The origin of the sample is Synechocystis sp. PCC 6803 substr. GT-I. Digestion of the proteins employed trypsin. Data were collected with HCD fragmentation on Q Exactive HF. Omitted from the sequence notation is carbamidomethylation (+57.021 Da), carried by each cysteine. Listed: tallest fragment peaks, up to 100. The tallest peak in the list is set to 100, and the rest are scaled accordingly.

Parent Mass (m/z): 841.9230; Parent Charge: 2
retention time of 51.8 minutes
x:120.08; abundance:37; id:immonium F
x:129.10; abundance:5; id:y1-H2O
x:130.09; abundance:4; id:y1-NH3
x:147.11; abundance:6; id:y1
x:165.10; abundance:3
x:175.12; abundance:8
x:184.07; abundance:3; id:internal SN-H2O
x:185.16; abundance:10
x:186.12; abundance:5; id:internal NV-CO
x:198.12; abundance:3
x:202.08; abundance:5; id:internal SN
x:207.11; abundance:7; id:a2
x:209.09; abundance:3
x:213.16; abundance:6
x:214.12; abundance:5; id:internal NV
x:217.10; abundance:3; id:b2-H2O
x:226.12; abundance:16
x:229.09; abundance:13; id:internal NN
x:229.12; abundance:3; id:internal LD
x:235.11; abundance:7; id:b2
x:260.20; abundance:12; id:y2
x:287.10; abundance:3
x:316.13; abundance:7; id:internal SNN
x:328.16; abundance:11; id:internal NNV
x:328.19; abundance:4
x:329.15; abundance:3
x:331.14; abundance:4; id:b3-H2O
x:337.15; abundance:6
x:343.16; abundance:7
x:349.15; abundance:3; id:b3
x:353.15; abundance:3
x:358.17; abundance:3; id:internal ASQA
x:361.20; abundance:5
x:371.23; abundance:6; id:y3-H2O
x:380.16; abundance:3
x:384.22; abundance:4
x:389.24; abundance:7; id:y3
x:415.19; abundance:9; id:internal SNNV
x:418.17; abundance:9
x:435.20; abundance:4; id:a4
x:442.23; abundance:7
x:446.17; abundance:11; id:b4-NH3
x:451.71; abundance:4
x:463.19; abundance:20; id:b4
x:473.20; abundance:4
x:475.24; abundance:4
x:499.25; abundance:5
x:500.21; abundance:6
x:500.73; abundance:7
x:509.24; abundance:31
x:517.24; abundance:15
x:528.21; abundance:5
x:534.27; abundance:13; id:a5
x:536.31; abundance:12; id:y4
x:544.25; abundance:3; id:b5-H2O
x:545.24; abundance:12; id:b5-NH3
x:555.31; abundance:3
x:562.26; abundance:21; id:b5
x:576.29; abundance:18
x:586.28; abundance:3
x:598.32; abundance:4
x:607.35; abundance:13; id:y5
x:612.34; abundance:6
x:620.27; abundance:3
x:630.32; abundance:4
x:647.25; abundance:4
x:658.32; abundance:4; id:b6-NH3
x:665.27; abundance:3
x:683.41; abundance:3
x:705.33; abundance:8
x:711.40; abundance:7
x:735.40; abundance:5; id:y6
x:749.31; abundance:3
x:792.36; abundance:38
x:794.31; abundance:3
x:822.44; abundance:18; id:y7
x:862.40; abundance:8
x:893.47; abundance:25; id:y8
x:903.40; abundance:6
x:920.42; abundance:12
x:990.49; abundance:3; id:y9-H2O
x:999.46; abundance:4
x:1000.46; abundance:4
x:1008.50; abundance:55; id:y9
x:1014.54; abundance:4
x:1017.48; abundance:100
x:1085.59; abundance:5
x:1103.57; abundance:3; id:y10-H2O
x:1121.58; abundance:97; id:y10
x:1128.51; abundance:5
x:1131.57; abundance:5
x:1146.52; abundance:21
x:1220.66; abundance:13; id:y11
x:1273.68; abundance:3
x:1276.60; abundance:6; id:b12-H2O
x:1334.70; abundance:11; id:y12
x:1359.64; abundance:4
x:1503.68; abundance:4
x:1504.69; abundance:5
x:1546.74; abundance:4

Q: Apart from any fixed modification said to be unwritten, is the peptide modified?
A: No reportable modification.

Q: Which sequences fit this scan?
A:
#1 FSNNVLDASQAFELK (confident)
Another precursor seems to contribute: VLDGGIGVFCGSGGVEPQSETNWR/3 at m/z 841.06, with y1 175.12, b2 213.16, b3 328.19, y2 361.20, b5 442.23, y3 475.24, b6 555.31, y4 576.29, b7 612.34, y5 705.33, b8 711.40, y6 792.36, y7 920.42, y8 1017.48, y9 1146.52, y12 1359.64, y14 1503.68